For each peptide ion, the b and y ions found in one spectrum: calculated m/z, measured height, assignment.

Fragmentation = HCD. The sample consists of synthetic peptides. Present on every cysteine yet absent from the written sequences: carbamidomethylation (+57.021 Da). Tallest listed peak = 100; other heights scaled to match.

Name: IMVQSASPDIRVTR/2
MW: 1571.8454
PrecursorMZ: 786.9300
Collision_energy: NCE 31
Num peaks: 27
175.119 33 y1
245.132 49 b2
276.167 3 y2
344.200 11 b3
375.235 6 y3
428.754 5 y7^2+
472.270 11 y8^2+
507.788 1 y9^2+
531.336 5 y4
551.304 6 y10^2+
559.291 3 b5
615.333 14 y11^2+
630.328 9 b6
644.420 100 y5
664.868 34 y12^2+
717.360 10 b7
730.388 19 y13^2+
759.447 3 y6
856.500 15 y7
929.440 19 b9
943.532 10 y8
1014.569 8 y9
1101.601 14 y10
1198.625 3 b11
1229.660 8 y11
1328.728 5 y12
1398.741 11 b13

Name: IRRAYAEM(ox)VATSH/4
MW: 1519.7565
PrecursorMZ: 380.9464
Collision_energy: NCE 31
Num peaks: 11
156.077 44 y1
243.109 17 y2
330.701 3 b5^2+
336.508 2 b8^3+
344.156 20 y3
366.219 23 b6^2+
415.194 19 y4
430.741 100 b7^2+
504.258 36 b8^2+
514.262 3 y5
553.792 4 b9^2+

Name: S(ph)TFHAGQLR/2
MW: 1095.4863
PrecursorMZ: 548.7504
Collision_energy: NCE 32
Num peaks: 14
175.119 18 y1
269.053 2 b2
288.203 5 y2
341.193 87 y6^2+
414.727 17 y7^2+
416.262 4 y3
465.251 6 y8^2+
473.283 77 y4
544.320 100 y5
553.181 3 b4
624.218 1 b5
681.379 70 y6
809.298 1 b7
828.448 6 y7